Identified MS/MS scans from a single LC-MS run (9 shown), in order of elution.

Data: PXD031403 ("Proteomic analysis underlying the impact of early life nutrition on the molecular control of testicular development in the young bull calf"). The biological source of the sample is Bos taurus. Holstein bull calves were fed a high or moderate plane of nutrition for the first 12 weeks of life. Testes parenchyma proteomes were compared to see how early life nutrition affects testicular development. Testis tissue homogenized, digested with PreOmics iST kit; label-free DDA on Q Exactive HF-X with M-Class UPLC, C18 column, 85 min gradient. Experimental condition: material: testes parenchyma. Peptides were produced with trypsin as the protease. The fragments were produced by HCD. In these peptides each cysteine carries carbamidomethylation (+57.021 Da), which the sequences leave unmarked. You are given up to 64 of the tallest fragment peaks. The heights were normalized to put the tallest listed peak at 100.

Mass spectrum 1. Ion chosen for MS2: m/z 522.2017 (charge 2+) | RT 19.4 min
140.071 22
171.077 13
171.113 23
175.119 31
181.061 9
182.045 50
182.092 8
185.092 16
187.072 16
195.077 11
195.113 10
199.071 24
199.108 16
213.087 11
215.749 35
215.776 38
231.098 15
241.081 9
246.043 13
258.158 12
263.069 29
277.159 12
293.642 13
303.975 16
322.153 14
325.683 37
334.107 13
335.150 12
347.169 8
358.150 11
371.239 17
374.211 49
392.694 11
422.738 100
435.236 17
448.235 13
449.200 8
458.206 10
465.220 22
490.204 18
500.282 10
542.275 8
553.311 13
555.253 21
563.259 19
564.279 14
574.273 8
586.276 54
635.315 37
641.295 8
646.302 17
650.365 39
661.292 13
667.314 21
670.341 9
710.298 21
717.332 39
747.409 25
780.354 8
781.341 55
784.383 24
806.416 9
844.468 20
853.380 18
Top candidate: DM(+15.99)AM(+15.99)DICR
Conf.: fairly high
Mods: oxidation on M2 and oxidation on M4; Chemical formula: C38H66N12O16S3; Precursor error: +0.6 ppm; Cleavages seen: 6 of 7; Protein's organism: Bos taurus
Fragment matches: y1 175.119, b2-64 199.071, b2 263.069, b3 334.107, y2 335.150, y3 448.235, precursor-64^2+ 490.204, y4 563.259, y5-64 646.302, y5 710.298, y6-64 717.332, y6 781.341

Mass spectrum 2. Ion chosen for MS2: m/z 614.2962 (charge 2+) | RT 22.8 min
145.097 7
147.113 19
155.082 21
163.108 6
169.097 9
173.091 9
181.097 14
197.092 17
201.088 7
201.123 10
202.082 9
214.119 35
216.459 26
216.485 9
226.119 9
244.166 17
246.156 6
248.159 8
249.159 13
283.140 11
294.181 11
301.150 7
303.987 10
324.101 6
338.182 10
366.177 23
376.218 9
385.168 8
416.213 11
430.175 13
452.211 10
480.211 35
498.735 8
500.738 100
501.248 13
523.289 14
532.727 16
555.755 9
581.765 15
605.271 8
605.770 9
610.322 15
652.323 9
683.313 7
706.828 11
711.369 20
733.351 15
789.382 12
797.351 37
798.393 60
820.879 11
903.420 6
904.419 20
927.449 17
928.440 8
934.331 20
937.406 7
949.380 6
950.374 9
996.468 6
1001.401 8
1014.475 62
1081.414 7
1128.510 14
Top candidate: VNSESTSFQTK
Conf.: high
Mods: none; Chemical formula: C51H82N14O21; Precursor error: -0.0 ppm; Cleavages seen: 10 of 10; Protein's organism: Bos taurus
Fragment matches: y1 147.113, b2-17 197.092, b2 214.119, y2 248.159, b3-18 283.140, b3 301.150, y3 376.218, y9-18^2+ 498.735, y4 523.289, y10-18^2+ 555.755, y5 610.322, y6 711.369, y7 798.393, y8 927.449, y9-18 996.468, y9 1014.475, y10 1128.510

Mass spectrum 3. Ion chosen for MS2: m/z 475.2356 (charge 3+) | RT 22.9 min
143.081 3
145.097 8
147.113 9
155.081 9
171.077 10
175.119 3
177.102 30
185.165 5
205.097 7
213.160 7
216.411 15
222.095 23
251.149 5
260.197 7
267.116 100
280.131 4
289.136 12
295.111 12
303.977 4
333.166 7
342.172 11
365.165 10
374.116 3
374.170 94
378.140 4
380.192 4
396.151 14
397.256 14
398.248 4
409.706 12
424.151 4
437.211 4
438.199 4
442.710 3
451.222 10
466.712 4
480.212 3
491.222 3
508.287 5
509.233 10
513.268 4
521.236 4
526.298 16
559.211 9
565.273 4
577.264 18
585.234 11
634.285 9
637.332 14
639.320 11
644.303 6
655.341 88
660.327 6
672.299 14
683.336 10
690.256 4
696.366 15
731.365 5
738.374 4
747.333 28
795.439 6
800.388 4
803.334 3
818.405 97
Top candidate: HVEAQQAEENIR
Conf.: fairly high
Mods: none; Chemical formula: C58H94N20O22; Precursor error: -0.1 ppm; Cleavages seen: 5 of 11; Protein's organism: Bos taurus
Fragment matches: y1 175.119, b7-17^2+ 374.170, b4 437.211, b8-18^2+ 438.199, b5 565.273, y5 660.327, y6 731.365, b7-17 747.333

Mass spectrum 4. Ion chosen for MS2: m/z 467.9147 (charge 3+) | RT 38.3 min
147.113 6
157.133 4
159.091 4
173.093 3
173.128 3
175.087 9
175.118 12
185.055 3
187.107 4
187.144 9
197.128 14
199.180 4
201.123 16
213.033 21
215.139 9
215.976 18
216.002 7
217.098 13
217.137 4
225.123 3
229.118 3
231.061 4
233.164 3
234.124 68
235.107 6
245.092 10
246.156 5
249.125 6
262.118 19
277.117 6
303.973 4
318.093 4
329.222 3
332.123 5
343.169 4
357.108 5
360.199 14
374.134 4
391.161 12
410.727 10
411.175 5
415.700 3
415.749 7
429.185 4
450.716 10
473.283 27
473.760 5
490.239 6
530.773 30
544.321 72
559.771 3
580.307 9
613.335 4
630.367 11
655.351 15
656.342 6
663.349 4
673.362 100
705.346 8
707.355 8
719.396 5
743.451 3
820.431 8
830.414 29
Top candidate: ELVDDSINNVRK
Conf.: fairly high
Mods: none; Chemical formula: C58H100N18O22; Precursor error: -2.6 ppm; Cleavages seen: 6 of 11; Protein's organism: Bos taurus
Fragment matches: y1 147.113, a2 215.139, b2-18 225.123, y7^2+ 415.749, y9^2+ 530.773, y10^2+ 580.307, y5-17 613.335, y5 630.367, y6 743.451

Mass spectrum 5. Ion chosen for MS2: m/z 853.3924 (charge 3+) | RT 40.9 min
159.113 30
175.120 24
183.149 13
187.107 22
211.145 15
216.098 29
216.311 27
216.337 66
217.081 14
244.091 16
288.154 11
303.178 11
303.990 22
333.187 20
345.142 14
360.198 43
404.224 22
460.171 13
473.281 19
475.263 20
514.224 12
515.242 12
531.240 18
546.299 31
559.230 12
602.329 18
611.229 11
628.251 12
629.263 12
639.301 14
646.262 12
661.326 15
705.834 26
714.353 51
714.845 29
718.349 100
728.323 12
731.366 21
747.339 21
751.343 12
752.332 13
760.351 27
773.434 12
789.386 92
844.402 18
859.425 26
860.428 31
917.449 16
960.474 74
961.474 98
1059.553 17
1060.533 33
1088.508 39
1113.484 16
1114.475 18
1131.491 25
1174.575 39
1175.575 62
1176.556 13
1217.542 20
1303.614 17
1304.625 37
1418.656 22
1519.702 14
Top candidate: SEGQLNGETNTPIEGNQAGDAAASAR
Conf.: high
Mods: none; Chemical formula: C101H164N34O44; Precursor error: -3.4 ppm; Cleavages seen: 14 of 25; Protein's organism: Bos taurus
Fragment matches: y1 175.120, b2 217.081, internal AGD 244.091, y3 333.187, internal ETN 345.142, y4 404.224, y5 475.263, b5 515.242, y6 546.299, y7 661.326, y15-17^2+ 705.834, y15^2+ 714.353, y8 718.349, y9 789.386, y10 917.449, y12 1088.508, b11-18 1113.484, b11-17 1114.475, b11 1131.491, y13 1217.542

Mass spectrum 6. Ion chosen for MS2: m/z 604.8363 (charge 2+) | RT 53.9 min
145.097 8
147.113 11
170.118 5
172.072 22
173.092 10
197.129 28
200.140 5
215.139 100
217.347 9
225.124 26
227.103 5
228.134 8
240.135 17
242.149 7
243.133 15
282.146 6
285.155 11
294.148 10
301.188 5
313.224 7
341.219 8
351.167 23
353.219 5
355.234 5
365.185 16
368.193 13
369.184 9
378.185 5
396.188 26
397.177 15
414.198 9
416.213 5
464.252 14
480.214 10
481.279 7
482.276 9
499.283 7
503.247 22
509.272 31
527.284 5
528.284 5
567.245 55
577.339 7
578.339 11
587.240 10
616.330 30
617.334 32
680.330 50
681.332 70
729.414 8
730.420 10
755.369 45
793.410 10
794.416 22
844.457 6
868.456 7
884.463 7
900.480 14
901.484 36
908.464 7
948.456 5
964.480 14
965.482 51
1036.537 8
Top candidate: VAGLLPAEEPGR
Conf.: fairly high
Mods: none; Chemical formula: C53H89N15O17; Precursor error: +1.6 ppm; Cleavages seen: 3 of 11
Fragment matches: a3 200.140, b3 228.134, a4 313.224, b4 341.219, y7-18^2+ 369.184, y7^2+ 378.185, y7 755.369, y8 868.456
Probably mixed in: EIGNIISDAM(+15.99)K (2+), giving y1 147.113, b2 243.133, y2 294.148, y3 365.185, b4 414.198, y4 480.214, b5 527.284, y5 567.245, y6 680.330, y7 793.410, y9 964.480

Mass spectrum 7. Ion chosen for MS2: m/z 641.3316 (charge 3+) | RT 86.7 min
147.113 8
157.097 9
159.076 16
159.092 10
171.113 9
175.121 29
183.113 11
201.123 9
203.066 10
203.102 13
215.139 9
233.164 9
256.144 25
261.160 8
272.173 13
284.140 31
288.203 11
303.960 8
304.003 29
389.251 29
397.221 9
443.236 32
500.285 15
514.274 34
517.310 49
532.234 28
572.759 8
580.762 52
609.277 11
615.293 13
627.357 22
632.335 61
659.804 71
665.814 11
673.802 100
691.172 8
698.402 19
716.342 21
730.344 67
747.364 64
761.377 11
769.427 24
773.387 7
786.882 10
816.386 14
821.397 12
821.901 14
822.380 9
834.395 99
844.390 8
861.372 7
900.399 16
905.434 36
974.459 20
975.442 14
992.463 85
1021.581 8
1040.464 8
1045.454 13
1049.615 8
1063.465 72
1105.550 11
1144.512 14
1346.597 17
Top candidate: FGETVSYQQLAALAGNPR
Conf.: fairly high
Mods: none; Chemical formula: C85H132N24O27; Precursor error: +1.9 ppm; Cleavages seen: 8 of 17; Protein's organism: Bos taurus
Fragment matches: y1 175.121, y2 272.173, y4 443.236, y5 514.274, y6 627.357, y7 698.402, y8 769.427, b9 1040.464
Probably mixed in: TTFFHHEYPWILSASDDQTIR (4+), giving b2 203.102, y2 288.203, y3 389.251, y4 517.310, y5 632.335, y6 747.364, y7 834.395, b7 900.399, y8 905.434, y9 992.463, b8 1063.465, y10 1105.550, b10 1346.597

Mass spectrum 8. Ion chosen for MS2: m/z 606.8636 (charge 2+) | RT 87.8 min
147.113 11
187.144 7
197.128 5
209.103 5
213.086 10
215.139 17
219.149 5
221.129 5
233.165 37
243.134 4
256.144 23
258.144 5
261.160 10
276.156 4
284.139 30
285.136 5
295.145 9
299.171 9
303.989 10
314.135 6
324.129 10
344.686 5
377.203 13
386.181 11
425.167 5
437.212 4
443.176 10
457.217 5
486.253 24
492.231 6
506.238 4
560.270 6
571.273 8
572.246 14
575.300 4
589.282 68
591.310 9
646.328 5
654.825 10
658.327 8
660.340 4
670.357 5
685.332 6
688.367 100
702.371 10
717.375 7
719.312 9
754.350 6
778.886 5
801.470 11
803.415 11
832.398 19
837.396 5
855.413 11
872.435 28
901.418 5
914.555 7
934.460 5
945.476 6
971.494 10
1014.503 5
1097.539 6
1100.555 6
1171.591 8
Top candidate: LGQLLLEDIAK
Conf.: fairly high
Mods: none; Chemical formula: C55H97N13O17; Precursor error: +0.1 ppm; Cleavages seen: 4 of 10; Protein's organism: Bos taurus
Fragment matches: y1 147.113, b3 299.171, y5 575.300, y7 801.470, y8 914.555

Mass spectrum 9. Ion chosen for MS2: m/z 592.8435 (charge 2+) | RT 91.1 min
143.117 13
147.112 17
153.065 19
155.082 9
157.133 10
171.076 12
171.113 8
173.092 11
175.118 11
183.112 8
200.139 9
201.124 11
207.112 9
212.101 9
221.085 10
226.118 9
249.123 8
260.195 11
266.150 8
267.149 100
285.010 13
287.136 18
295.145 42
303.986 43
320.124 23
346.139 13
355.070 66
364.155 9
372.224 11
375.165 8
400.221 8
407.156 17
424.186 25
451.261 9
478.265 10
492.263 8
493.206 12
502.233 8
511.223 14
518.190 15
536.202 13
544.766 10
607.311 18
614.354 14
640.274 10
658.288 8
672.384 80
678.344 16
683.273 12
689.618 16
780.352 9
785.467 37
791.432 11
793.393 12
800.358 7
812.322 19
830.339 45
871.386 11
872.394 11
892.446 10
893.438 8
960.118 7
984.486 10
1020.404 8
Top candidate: ATNILPTWLR
Conf.: high
Mods: none; Chemical formula: C55H89N15O14; Precursor error: +0.9 ppm; Cleavages seen: 5 of 9; Protein's organism: Bos taurus
Fragment matches: b2-18 155.082, b2 173.092, y1 175.118, b3 287.136, a4 372.224, b4 400.221, y5 672.384, y6 785.467